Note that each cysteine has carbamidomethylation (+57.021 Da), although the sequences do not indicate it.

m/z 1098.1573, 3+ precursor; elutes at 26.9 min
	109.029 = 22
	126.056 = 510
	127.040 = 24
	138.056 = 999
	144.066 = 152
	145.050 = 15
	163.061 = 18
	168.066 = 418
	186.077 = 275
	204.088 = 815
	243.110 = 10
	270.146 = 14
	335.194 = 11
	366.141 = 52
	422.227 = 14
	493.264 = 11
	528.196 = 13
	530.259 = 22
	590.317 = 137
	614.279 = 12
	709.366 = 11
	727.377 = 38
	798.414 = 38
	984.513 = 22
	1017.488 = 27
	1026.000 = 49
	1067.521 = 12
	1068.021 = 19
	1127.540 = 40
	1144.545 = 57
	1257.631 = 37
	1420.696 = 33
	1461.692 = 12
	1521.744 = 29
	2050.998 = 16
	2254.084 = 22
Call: SSLNQTYICSVAHPASSTK plus an N-glycan near 1241 Da; its composition is open
Reliability: 0.90
Competing matches: -
Measured neutral mass: 3291.450 Da
Annotated peaks:
y3 +STK	335.194
y4 +S	422.227
y5 +A	493.264
y6 +P	590.317
y7 +H	727.377
y8 +A	798.414
y10 +SV	984.513
y11 +C	1144.545
y12 +I	1257.631
y13 +Y	1420.696
y14 +T	1521.744
b5	530.259
b13	1461.692
y7-H2O	709.366
b3-H2O	270.146
b6-NH3	614.279
oxonium HexNAc fragment	138.056
oxonium HexNAc fragment	144.066
oxonium HexNAc-2H2O	168.066
oxonium HexNAc-H2O	186.077
oxonium HexNAc	204.088
oxonium HexHexNAc	366.141
oxonium Hex2HexNAc	528.196
Y0^2	1026.000
Y1^2	1127.540
Y0	2050.998
Y1	2254.084
internal NQ	243.110

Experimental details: The sample was prepared from Equus caballus. The sample: material: synovial fluid; extract: native (no depletion). Protein cleavage by trypsin. Instrument used: Q Exactive.